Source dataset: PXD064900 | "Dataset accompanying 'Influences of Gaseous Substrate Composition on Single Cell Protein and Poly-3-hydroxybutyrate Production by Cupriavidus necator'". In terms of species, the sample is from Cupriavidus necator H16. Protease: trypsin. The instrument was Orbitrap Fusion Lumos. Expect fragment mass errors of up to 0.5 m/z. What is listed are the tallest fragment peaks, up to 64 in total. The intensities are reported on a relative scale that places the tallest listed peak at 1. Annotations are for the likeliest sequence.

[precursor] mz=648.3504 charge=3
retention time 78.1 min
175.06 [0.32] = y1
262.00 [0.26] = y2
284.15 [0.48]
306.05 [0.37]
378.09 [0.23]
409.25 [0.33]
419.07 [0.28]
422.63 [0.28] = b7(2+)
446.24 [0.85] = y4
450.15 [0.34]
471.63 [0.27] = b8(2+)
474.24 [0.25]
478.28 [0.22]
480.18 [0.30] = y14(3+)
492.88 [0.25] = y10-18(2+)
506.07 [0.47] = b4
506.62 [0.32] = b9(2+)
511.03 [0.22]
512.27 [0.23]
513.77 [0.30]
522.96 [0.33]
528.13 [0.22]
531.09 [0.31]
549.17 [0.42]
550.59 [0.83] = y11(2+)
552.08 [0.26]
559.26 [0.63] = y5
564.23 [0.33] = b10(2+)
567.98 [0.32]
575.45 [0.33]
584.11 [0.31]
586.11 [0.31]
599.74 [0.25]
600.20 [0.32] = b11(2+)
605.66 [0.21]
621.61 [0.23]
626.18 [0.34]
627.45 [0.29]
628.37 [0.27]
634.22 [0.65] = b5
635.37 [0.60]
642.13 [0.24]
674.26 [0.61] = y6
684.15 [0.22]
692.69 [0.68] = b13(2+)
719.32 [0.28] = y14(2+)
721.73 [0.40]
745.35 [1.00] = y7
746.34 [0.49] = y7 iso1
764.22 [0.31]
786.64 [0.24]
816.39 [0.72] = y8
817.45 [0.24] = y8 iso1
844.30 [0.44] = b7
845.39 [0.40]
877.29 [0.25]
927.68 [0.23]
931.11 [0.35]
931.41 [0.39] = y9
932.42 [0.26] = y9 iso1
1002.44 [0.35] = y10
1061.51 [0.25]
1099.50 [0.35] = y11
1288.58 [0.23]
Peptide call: (-17.03)-QKEHKPLPADAADLALSR 99%
Calculated monoisotopic mass: 1942.0272 Da
Precursor error: +1.1 ppm
Explained intensity: 51%
Cleavages seen: 12 of 17
From protein: Succinate dehydrogenase flavoprotein subunit (sdhA, Q0K8F9)
Location: 430-447
Species: Cupriavidus necator
Observed mass: 1942.029 Da